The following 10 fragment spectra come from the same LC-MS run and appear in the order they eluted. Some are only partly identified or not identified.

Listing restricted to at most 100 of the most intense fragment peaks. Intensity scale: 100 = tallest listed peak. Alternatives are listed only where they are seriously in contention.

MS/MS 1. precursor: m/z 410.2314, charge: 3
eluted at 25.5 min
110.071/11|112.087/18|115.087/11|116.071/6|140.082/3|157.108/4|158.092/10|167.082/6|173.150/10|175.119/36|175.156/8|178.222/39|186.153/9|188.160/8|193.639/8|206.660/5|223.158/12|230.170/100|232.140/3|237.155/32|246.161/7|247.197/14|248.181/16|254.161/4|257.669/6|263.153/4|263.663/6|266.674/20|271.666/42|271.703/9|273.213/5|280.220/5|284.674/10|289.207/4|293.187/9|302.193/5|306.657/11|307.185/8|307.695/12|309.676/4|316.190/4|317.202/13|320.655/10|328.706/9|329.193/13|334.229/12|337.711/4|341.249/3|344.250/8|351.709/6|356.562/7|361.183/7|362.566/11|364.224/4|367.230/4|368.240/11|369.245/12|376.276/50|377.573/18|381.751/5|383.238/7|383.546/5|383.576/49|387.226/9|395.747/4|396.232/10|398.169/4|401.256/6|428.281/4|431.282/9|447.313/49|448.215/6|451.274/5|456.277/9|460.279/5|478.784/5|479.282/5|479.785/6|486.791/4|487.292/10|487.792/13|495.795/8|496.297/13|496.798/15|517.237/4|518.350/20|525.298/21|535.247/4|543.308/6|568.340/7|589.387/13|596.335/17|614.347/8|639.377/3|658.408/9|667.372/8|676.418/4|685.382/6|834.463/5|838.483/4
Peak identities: 112.087 imm R-NH3; 230.170 intact tag; 237.155 b2++; 271.666 b3-H3PO4++; 289.207 a1; 307.185 b4-H3PO4++; 317.202 b1; 320.655 b3++; 376.276 y1; 377.573 parent-H3PO4+++; 447.313 y2; 456.277 b2-NH3; 518.350 y3; 589.387 y4; 658.408 y5-H3PO4
Putative IDs:
1) [TMT6plex]-SRS[Phospho]AAAK[TMT6plex], firm, 99%
Theoretical neutral mass: 1227.6742 Da; Matched intensity: 34%; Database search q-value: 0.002; Protein's organism: Mus musculus; Order taken from the database: none

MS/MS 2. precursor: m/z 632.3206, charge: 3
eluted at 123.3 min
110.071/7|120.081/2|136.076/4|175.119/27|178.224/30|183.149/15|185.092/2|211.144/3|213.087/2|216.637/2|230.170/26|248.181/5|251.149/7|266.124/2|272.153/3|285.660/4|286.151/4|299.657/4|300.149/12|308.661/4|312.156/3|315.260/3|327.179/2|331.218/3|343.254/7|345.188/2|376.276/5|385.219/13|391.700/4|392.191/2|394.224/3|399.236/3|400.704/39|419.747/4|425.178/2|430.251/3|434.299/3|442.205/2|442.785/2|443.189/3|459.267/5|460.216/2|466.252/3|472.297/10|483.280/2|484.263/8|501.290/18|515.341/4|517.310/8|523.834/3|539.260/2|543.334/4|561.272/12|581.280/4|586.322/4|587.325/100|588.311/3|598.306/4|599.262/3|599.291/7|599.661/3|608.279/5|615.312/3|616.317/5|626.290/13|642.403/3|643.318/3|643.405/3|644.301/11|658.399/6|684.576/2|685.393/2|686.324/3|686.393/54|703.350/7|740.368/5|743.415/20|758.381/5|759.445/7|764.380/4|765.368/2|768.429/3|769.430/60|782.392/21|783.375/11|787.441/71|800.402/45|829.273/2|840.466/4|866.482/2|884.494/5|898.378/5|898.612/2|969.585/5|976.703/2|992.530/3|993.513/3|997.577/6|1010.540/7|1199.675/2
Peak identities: 175.119 y1; 183.149 internal PI-CO; 185.092 internal PS; 211.144 internal PI; 216.637 y3++; 230.170 intact tag; 251.149 y4-H3PO4++; 308.661 y5-H3PO4++; 315.260 a1; 331.218 y2; 343.254 b1; 400.704 y7-H3PO4++; 472.297 b2; 501.290 y4-H3PO4; 587.325 b3; 599.262 y4; 599.661 parent-H3PO4+++; 616.317 y5-H3PO4; 658.399 a4; 686.393 b4; 703.350 y6-H3PO4; 759.445 a5; 769.430 b5-H2O; 787.441 b5; 800.402 y7-H3PO4; 866.482 b6-H2O; 884.494 b6; 898.378 y7; 969.585 a7; 997.577 b7; 1010.540 y9-H3PO4
Putative IDs:
1) [TMT6plex]-IEDVTPIPSDS[Phospho]TRR, good, 85%
2) [TMT6plex]-IEDVTPIPSDST[Phospho]RR, speculative, 15%
These differ only in where the modification sits.
Theoretical neutral mass: 1893.9400 Da; Matched intensity: 62%; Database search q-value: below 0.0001; Protein's organism: Mus musculus; Order taken from the database: P8-D10

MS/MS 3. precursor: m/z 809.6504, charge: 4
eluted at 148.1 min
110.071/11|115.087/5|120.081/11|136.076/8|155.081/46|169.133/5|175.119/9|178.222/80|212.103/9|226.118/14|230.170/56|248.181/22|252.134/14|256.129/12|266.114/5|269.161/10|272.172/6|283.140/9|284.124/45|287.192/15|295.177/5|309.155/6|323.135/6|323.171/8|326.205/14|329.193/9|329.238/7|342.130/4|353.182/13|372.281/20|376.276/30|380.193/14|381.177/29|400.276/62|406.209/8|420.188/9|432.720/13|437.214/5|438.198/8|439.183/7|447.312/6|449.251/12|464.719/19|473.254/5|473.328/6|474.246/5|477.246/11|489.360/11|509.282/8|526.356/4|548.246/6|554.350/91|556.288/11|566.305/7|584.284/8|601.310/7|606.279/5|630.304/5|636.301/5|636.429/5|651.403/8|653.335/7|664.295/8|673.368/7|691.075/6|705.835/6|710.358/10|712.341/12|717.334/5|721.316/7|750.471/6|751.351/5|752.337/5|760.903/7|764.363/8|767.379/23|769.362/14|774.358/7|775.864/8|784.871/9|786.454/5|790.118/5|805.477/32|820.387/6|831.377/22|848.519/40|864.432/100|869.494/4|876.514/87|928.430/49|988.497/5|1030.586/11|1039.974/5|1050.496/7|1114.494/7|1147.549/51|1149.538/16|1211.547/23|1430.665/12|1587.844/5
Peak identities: 120.081 imm F; 175.119 y1; 212.103 internal PGG; 226.118 internal PGA; 230.170 intact tag; 252.134 internal PGP; 266.114 internal PGE-H2O; 272.172 y2; 283.140 internal GPQ; 284.124 internal PGE; 287.192 b1; 309.155 internal GPPG; 323.171 internal PPGA; 329.193 y3; 372.281 a2; 380.193 internal PGPQ; 381.177 internal PPGE; 400.276 b2; 406.209 internal PGPPG; 432.720 y10-CH4SO++; 437.214 internal PGPQG; 438.198 internal PGEPG; 464.719 y10++; 477.246 internal PGPPGA; 509.282 y5-CH4SO; 526.356 a4; 554.350 b4; 566.305 y6-CH4SO; 584.284 internal PGPQGF; 606.279 y13++; 630.304 y6; 651.403 b5; 653.335 y7-CH4SO; 710.358 y8-CH4SO; 717.334 y7; 767.379 y9-CH4SO; 774.358 y8; 805.477 b7; 831.377 y9; 848.519 a8; 864.432 y10-CH4SO; 876.514 b8; 928.430 y10; 1030.586 b10; 1050.496 y12-CH4SO; 1114.494 y12; 1147.549 y13-CH4SO; 1211.547 y13; 1430.665 y16-CH4SO; 1587.844 b15
Putative IDs:
1) [TMT6plex]-GLPGPPGAPGPQGFQGPPGEPGEPGGSGPM[Oxidation]GPR, firm, 99%
Theoretical neutral mass: 3234.5719 Da; Matched intensity: 66%; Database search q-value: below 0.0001; Order taken from the database: P3-G4, P6-G7, P9-G10, P11-Q15, G16-E20, G22-E23, G28-M30

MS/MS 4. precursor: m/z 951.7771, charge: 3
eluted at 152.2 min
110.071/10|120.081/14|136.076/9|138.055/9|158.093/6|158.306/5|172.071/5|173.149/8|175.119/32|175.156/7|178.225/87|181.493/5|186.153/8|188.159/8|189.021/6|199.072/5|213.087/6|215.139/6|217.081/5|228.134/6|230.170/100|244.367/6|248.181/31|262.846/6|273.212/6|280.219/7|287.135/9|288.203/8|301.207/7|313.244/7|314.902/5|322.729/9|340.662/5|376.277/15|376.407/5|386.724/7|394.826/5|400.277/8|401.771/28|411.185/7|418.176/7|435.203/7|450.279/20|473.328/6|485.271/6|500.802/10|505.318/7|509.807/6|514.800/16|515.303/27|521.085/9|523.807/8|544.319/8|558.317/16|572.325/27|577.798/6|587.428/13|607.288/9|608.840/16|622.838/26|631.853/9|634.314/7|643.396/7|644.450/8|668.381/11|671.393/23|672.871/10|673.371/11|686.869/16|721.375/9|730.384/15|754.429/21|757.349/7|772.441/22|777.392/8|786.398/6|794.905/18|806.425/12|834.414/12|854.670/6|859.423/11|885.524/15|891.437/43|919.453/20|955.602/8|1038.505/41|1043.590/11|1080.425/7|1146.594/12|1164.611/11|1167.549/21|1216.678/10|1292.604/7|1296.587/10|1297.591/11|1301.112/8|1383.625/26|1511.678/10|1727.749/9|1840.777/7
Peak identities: 120.081 imm F; 158.093 y1-NH3; 172.071 internal GGG; 175.119 y1; 228.134 internal GGI; 230.170 intact tag; 287.135 y2-NH3; 322.729 b2++; 418.176 y3-NH3; 435.203 y3; 450.279 b4-H3PO4++; 514.800 b5-H3PO4++; 558.317 b6-H3PO4++; 587.428 b1; 607.288 y5; 622.838 b7-H3PO4++; 644.450 b2; 686.869 b8-H3PO4++; 730.384 b9-H3PO4++; 777.392 y7; 794.905 b10-H3PO4++; 834.414 y8; 859.423 b11-H3PO4++; 891.437 y9; 1038.505 y10; 1167.549 y11; 1296.587 y12; 1297.591 y12 M+1; 1383.625 y13; 1511.678 y14; 1727.749 y16
Putative IDs:
1) [TMT6plex]-K[TMT6plex]GWS[Phospho]ESEQSEEFGGGIATMER, firm, 98%
Theoretical neutral mass: 2852.3094 Da; Matched intensity: 42%; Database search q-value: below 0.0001; Protein's organism: Mus musculus; Order taken from the database: W3-E5, S6-E7, G15-I16, A17-T18, M19-E20

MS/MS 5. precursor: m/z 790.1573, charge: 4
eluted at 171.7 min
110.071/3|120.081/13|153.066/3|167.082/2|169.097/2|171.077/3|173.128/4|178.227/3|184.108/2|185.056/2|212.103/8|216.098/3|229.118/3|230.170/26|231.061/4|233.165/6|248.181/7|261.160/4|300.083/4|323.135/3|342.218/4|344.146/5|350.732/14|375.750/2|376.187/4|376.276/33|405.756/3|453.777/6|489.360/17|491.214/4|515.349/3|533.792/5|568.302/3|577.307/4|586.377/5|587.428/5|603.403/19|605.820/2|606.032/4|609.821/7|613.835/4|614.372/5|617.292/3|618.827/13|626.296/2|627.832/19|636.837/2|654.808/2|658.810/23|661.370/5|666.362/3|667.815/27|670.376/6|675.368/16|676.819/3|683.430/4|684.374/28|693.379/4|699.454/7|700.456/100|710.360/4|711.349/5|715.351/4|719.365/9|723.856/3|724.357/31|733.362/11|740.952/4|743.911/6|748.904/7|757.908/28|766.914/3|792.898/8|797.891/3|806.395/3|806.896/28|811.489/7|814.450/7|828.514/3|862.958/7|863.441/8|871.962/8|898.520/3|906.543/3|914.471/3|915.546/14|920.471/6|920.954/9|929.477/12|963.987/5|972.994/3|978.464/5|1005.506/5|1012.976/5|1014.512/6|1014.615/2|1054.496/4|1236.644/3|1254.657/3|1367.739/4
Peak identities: 120.081 imm F; 184.108 internal PN-CO; 212.103 internal PN; 216.098 internal SQ; 229.118 internal LD; 230.170 intact tag; 231.061 internal DD; 233.165 internal IF-CO; 261.160 internal IF; 342.218 y4-NH3++; 344.146 internal LDD; 350.732 y4++; 375.750 b2++; 376.187 internal FLD; 376.276 y1; 453.777 b4-H3PO4++; 489.360 y2; 491.214 internal FLDD; 533.792 b5-H3PO4++; 577.307 b6-H3PO4++; 586.377 y3-NH3; 587.428 b1; 603.403 y3; 617.292 b6-H2O++; 626.296 b6++; 627.832 b7-H3PO4++; 667.815 b7-H2O++; 676.819 b7++; 683.430 y4-NH3; 684.374 b8-H3PO4++; 700.456 y4; 724.357 b8-H2O++; 733.362 b8++; 757.908 b9-H3PO4++; 797.891 b9-H2O++; 806.896 b9++; 811.489 y5-NH3; 814.450 b10-H3PO4++; 828.514 y5; 863.441 b10++; 871.962 b11-H3PO4++; 898.520 y6-NH3; 906.543 b4-H3PO4; 915.546 y6; 920.954 b11++; 929.477 b12-H3PO4++; 972.994 b13-H3PO4++; 978.464 b12++; 1012.976 b13-H2O++; 1014.615 y7; 1254.657 b7-H3PO4; 1367.739 b8-H3PO4
Putative IDs:
1) [TMT6plex]-K[TMT6plex]YSS[Phospho]C[Carbamidomethyl]STIFLDDSTVSQPNLK[TMT6plex], tentative, 50%
2) [TMT6plex]-K[TMT6plex]YS[Phospho]SC[Carbamidomethyl]STIFLDDSTVSQPNLK[TMT6plex], tentative, 50%
These differ only in where the modification sits.
Protein's organism: Mus musculus

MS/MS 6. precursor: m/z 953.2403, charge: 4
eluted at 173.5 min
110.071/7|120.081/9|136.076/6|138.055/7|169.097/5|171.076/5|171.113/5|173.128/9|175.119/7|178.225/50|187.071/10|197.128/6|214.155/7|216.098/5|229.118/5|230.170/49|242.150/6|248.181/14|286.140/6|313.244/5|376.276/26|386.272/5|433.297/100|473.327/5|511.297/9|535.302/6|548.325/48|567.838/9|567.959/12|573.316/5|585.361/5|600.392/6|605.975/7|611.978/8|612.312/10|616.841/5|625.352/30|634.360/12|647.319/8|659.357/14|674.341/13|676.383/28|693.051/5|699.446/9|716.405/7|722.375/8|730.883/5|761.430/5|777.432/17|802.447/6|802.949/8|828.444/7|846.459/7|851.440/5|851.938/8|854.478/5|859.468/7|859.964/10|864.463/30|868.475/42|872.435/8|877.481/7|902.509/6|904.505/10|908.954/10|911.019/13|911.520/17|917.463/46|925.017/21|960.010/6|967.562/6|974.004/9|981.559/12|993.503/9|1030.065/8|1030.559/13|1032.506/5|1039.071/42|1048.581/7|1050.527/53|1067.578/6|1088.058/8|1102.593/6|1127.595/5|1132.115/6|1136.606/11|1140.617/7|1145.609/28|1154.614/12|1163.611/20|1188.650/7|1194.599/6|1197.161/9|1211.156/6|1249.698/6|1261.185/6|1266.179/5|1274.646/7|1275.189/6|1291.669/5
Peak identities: 171.113 internal IG; 187.071 internal GE; 214.155 internal IQ-CO; 216.098 internal TN; 229.118 internal LD; 230.170 intact tag; 242.150 internal IQ; 286.140 internal LDG; 376.276 y1; 386.272 b1; 433.297 y2; 511.297 b7-H3PO4++; 548.325 y3; 567.838 b8-H3PO4++; 611.978 b14+++; 612.312 b14+++ M+1; 625.352 b9-H3PO4++; 659.357 y4-NH3; 674.341 b9++; 676.383 y4; 722.375 b10-NH3++; 730.883 b10++; 777.432 y5; 846.459 y6-H2O; 851.440 b13-H2O++; 851.938 b13-H2O++ M+1; 864.463 y6; 868.475 b14-H3PO4++; 908.954 b14-NH3++; 917.463 b14++; 925.017 b15-H3PO4++; 974.004 b15++; 981.559 b16-H3PO4++; 993.503 y7; 1039.071 b17-H3PO4++; 1050.527 y8; 1067.578 b18-H3PO4++; 1088.058 b17++; 1145.609 y9-H2O; 1154.614 b20-H3PO4++; 1163.611 y9; 1194.599 b20-H2O++; 1211.156 b21-H3PO4++; 1249.698 b9-H3PO4; 1274.646 y10-NH3; 1275.189 b22-H3PO4++; 1291.669 y10
Putative IDs:
1) [TMT6plex]-RAQRPNS[Phospho]LDLSATNILDGSSIQIGESTQDGK[TMT6plex], firm, 99%
Theoretical neutral mass: 3808.9362 Da; Matched intensity: 66%; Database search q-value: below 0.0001; Protein's organism: Mus musculus; Order taken from the database: A2-D9, S11-N14, L16-D17, G18-I21

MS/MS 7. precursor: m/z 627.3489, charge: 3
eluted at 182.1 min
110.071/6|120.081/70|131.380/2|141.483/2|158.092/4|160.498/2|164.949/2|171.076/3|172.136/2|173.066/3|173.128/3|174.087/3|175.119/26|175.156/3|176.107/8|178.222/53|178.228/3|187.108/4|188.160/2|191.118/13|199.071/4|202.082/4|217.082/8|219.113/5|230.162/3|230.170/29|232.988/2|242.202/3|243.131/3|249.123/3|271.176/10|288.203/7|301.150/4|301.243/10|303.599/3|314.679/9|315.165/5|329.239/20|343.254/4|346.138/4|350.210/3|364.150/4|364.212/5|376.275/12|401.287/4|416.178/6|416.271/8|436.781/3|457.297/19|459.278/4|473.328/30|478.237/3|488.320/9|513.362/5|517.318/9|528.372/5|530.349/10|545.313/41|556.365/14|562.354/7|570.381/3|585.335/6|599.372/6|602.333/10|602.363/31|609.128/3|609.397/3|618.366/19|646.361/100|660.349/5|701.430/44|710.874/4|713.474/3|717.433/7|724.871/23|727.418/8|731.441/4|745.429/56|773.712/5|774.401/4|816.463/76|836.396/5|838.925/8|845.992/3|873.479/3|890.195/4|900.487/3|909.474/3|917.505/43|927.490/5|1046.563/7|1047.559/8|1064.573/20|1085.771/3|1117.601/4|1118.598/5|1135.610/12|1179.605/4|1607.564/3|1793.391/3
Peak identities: 120.081 imm F; 158.092 y1-NH3; 174.087 internal NS-CO; 175.119 y1; 191.118 internal AF-CO; 199.071 internal SE-H2O; 202.082 internal NS; 217.082 internal SE; 219.113 internal AF; 230.170 intact tag; 249.123 internal FT; 271.176 y2-NH3; 288.203 y2; 301.150 internal VNS; 301.243 a1; 315.165 internal NSI; 329.239 b1; 346.138 internal FTD-H2O; 364.150 internal FTD; 401.287 y3; 416.178 internal DVNS; 416.271 b2; 488.320 y4; 517.318 a3; 545.313 b3; 585.335 y5-NH3; 602.363 y5; 618.366 a4; 646.361 b4; 701.430 y6; 717.433 a5; 727.418 b5-H2O; 745.429 b5; 816.463 b6; 917.505 y8; 1046.563 b8-H2O; 1047.559 b8-H2O M+1; 1064.573 b8; 1117.601 y10-H2O; 1135.610 y10; 1179.605 b9
Putative IDs:
1) [TMT6plex]-VSETVAFTDVNSILR, firm, 99%
Theoretical neutral mass: 1879.0254 Da; Matched intensity: 67%; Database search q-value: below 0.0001; Protein's organism: Mus musculus; Order taken from the database: none

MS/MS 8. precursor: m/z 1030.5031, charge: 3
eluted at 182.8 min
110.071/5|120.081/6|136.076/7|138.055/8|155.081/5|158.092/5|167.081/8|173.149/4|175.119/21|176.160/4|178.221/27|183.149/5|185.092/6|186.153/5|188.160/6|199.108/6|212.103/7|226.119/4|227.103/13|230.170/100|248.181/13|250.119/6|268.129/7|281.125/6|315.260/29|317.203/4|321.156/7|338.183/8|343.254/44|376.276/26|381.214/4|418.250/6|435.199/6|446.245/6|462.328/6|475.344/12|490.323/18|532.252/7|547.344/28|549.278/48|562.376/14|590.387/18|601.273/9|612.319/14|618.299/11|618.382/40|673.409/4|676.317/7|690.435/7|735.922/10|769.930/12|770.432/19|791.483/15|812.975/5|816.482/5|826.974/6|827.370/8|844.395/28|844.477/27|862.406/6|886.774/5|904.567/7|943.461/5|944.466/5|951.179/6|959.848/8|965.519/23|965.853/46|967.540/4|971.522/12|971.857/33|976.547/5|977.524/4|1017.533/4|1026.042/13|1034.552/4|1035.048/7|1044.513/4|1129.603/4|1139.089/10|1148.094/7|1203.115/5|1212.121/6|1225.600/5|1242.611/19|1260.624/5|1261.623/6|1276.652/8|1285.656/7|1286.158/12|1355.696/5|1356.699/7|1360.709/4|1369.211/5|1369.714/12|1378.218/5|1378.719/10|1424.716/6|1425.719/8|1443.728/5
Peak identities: 120.081 imm F; 136.076 imm Y; 158.092 y1-NH3; 175.119 y1; 226.119 internal GAP; 230.170 intact tag; 315.260 a1; 321.156 y2-NH3; 338.183 y2; 343.254 b1; 435.199 y3-NH3; 462.328 a2; 490.323 b2; 532.252 y4-NH3; 547.344 b3; 549.278 y4; 590.387 a4; 618.299 y5-H3PO4; 618.382 b4; 769.930 b13-H3PO4++; 770.432 b13-H3PO4++ M+1; 816.482 a6; 844.395 y7-H3PO4; 844.477 b6; 943.461 y8-H3PO4; 944.466 y8-H3PO4 M+1; 1044.513 y9-H3PO4; 1129.603 b9; 1242.611 y11-H3PO4; 1355.696 y12-H3PO4; 1356.699 y12-H3PO4 M+1
Putative IDs:
1) [TMT6plex]-LFGAPEPSTIARS[Phospho]LPTTVPES[Phospho]PNYR, fair, 80%
2) [TMT6plex]-LFGAPEPS[Phospho]TIARSLPTTVPES[Phospho]PNYR, speculative, 10%
3) [TMT6plex]-LFGAPEPST[Phospho]IARSLPTTVPES[Phospho]PNYR, speculative, 5%
These differ only in where the modification sits.
Protein's organism: Mus musculus

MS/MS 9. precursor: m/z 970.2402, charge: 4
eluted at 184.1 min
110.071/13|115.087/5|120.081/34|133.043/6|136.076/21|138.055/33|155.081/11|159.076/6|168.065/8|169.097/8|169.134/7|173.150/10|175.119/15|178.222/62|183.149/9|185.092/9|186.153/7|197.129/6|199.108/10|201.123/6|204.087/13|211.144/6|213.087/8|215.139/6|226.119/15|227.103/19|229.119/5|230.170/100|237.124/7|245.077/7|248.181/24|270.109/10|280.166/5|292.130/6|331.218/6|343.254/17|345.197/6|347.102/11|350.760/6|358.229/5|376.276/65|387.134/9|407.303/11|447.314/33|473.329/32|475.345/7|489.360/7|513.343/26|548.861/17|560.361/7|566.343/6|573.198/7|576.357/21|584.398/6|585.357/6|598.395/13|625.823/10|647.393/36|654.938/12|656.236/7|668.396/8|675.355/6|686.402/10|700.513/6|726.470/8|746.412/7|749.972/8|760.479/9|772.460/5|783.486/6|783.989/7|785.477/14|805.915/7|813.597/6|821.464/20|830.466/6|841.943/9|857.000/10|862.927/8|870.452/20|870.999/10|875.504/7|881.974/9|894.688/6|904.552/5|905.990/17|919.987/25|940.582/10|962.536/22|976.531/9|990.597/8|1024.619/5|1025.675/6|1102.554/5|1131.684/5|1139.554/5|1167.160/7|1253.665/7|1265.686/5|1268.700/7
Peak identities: 133.043 imm C(cam); 136.076 imm Y; 230.170 intact tag; 280.166 y3-NH3++; 331.218 b1; 347.102 internal EC[Carbamidomethyl]G; 376.276 y1; 387.134 internal PEC[Carbamidomethyl]; 447.314 y2; 573.198 internal PEC[Carbamidomethyl]GE; 576.357 y3; 625.823 b9++; 647.393 y4; 675.355 b10++; 760.479 y5; 821.464 b14-H3PO4++; 841.943 b13++; 870.452 b14++; 870.999 b15-H3PO4++; 875.504 y6; 919.987 b15++; 940.582 b7-H3PO4; 962.536 y7; 976.531 b16++; 1253.665 y9
Putative IDs:
1) [TMT6plex]-TLSALRS[Phospho]PDVGLYGVIPEC[Carbamidomethyl]GETYQSDLAEAK[TMT6plex], tentative, 60%
2) [TMT6plex]-TLS[Phospho]ALRSPDVGLYGVIPEC[Carbamidomethyl]GETYQSDLAEAK[TMT6plex], speculative, 35%
These differ only in where the modification sits.
Protein's organism: Mus musculus

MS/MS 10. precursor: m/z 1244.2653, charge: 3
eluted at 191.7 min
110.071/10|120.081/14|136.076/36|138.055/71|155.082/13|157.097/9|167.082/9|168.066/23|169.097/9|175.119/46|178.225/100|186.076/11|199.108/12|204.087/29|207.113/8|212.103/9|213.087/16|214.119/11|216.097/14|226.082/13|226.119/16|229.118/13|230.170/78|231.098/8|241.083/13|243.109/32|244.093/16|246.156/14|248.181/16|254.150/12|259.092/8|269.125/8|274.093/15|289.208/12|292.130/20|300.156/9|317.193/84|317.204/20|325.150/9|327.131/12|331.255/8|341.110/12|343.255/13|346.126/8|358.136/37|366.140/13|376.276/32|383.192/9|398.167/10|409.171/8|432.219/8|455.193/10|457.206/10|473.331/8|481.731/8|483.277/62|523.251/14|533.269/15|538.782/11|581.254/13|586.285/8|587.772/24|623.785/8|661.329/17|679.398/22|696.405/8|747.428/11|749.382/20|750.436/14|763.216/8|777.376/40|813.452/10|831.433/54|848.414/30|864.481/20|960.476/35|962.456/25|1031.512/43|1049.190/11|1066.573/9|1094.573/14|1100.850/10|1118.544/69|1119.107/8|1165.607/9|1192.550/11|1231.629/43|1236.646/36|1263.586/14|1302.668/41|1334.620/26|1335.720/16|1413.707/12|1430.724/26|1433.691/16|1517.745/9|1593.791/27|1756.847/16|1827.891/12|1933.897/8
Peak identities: 136.076 imm Y; 175.119 y1; 213.087 internal TE-H2O; 214.119 internal VN; 216.097 internal NT; 229.118 internal DI; 230.170 intact tag; 231.098 internal TE; 243.109 internal NQ; 244.093 internal QD; 246.156 y2; 289.208 a1; 292.130 internal YQ; 300.156 internal DIA; 317.193 y3; 317.204 b1; 358.136 internal NQD; 432.219 y4; 455.193 internal YYQ; 457.206 internal VNQD; 483.277 b3-H3PO4; 533.269 y5; 581.254 b3; 661.329 y6; 679.398 b5-H3PO4; 749.382 a5; 750.436 b6-H3PO4; 777.376 b5; 831.433 y8; 848.414 b6; 864.481 b7-H3PO4; 960.476 y9; 962.456 b7; 1031.512 y10; 1094.573 b9-H3PO4; 1118.544 y11; 1165.607 b10-H3PO4; 1192.550 b9; 1231.629 y12; 1236.646 b11-H3PO4; 1263.586 b10; 1302.668 y13; 1334.620 b11; 1335.720 b12-H3PO4; 1413.707 y14-NH3; 1430.724 y14; 1433.691 b12; 1593.791 y15; 1756.847 y16; 1827.891 y17
Putative IDs:
1) [TMT6plex]-SPS[Phospho]PVANTEAAVNQDIAYYQALSAEGLQTDAAR, firm, 98%
Theoretical neutral mass: 3729.7726 Da; Matched intensity: 64%; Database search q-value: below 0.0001; Protein's organism: Mus musculus; Order taken from the database: P2-S3, P4-V5, T8-E9, N13-I16, G26-L27

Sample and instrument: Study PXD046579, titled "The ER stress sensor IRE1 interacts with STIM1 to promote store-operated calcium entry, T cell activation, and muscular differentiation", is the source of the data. Taxon: Mus musculus. Phosphoproteomic comparison of IRE1 knockout mouse embryonic fibroblasts with knockout cells re-expressing HA-tagged IRE1, grown in 25 mM glucose medium. Biological replicates of both genotypes were TMT-labelled, pooled and analysed in a single multiplexed run after phosphopeptide enrichment. Lysis, trypsin digestion, TMT labelling, pooling, Fe-NTA phosphopeptide enrichment; nanoLC C18 180 min gradient on Orbitrap Fusion Lumos, DDA with HCD MS2 in Orbitrap. Conditions of this sample: strain: mouse embryonic fibroblasts; material: cells; medium: 25 mM glucose medium; extract: Fe-NTA phosphopeptide enrichment; mixed genotypes: IRE1 knockout and IRE1 knockout with IRE1-HA re-expression. The protease used was trypsin. Precursors were fragmented using HCD; instrument: Orbitrap Fusion Lumos.